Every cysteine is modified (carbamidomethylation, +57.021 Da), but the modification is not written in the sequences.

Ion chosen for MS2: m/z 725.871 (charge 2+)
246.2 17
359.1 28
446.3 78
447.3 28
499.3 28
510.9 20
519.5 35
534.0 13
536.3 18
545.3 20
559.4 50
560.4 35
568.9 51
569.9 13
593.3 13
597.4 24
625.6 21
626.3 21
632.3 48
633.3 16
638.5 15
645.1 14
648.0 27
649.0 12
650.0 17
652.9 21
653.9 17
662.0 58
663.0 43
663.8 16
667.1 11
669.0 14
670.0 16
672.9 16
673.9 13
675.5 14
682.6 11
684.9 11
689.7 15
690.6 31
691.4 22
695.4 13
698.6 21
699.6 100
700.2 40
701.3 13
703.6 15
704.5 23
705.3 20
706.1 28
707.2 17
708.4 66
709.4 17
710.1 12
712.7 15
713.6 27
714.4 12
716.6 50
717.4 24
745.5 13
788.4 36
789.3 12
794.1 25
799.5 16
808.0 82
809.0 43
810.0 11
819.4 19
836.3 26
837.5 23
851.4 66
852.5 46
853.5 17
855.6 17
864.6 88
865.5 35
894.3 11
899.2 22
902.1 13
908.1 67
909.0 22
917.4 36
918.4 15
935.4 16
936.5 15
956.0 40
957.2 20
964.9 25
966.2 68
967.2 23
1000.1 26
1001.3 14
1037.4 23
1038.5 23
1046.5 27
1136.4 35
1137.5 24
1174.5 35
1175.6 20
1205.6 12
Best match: LYGAEEGVSWIAR
Posterior probability: 0.99
Molecular formula: C66H99N17O20
Calculated monoisotopic mass: 1449.7252 Da
Share of listed intensity explained: 17%
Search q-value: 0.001
Neutral mass: 1449.727 Da
Order not shown by the fragments: L1-Y2, G7-V8, A12-R13
Marked peaks:
246.2	y2
359.1	y3
545.3	y4
559.4	y10++
632.3	y5
633.3	y5 isotope
714.4	y6-NH3
716.6	precursor-H2O++
788.4	y7
789.3	y7 isotope
819.4	b8
917.4	y8
918.4	y8 isotope
1046.5	y9
1174.5	y11
1175.6	y11 isotope
1205.6	b11

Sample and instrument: Enzymatic digestion was performed using trypsin. Spectra were acquired by CID fragmentation. MS2 resolution: low (0.5 m/z tolerance).